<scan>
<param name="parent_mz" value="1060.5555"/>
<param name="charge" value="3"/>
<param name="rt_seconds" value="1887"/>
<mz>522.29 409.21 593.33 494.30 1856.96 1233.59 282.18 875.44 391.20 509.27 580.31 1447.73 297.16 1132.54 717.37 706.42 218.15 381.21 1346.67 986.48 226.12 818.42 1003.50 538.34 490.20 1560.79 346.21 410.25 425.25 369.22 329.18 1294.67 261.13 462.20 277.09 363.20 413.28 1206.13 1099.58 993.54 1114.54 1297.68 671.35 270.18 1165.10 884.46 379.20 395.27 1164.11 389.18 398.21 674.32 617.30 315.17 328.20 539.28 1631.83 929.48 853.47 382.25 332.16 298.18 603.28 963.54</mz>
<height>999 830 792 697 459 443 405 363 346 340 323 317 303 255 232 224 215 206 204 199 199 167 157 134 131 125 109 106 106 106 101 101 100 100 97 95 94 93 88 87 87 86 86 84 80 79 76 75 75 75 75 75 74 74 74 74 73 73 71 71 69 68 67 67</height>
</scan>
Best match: [-17.0265]-QLSPLALM[+15.9949]EGGVKPQAITLTEQGTHAYQAK
Estimated probability: 0.99
Modified residues: cyclisation to pyroglutamate on the N-terminus and oxidation on M8; Formula: C140H227N37O45S; Calculated monoisotopic mass: 3178.6332 Da; Backbone bonds with an ion: 20 of 29; Protein match: Uncharacterized protein (NITMOv2_1456, A0A0K2GAA6); Protein positions: 27-56; Species: Nitrospira moscoviensis; Precursor neutral mass: 3178.645 Da; Residues the ladder does not order: Q1-P4, G10-K13, P14-Q15, A16-I17, A29-K30
Marked peaks: y2 = 218.15 | internal-PQ = 226.12 | internal-LM[+15.9949] = 261.13 | internal-M[+15.9949]E = 277.09 | internal-PLA = 282.18 | internal-PQA = 297.16 | y3-H2O = 328.20 | y3-NH3 = 329.18 | internal-ALM[+15.9949] = 332.16 | y3 = 346.21 | internal-SPLA = 369.22 | a4 = 381.21 | b4-H2O = 391.20 | internal-PLAL = 395.27 | b4 = 409.21 | internal-KPQA = 425.25 | a5 = 494.30 | y4 = 509.27 | b5 = 522.29 | y5 = 580.31 | b6 = 593.33 | y11++ = 617.30 | b7 = 706.42 | y6 = 717.37 | y7 = 818.42 | y8 = 875.44 | y9-NH3 = 986.48 | y9 = 1003.50 | y21++ = 1099.58 | y10-H2O = 1114.54 | y10 = 1132.54 | y22++ = 1164.11 | y11 = 1233.59 | y12 = 1346.67 | y13 = 1447.73 | y15 = 1631.83 | y17 = 1856.96

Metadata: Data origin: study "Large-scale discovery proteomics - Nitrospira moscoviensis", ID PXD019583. The sample was sourced from Nitrospira moscoviensis. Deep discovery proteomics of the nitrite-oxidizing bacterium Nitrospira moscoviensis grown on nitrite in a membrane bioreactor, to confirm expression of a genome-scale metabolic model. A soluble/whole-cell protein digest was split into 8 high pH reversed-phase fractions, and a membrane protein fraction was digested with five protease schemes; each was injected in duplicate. Experimental condition: strain: M-1; genome: NZ_CP011801.1; material: cells; medium: NOB mineral salts medium with nitrite; setting: membrane bioreactor, steady state; extract: membrane protein fraction (DDM solubilised). Digestion enzyme: trypsin. Mass spectrometer used: Q Exactive.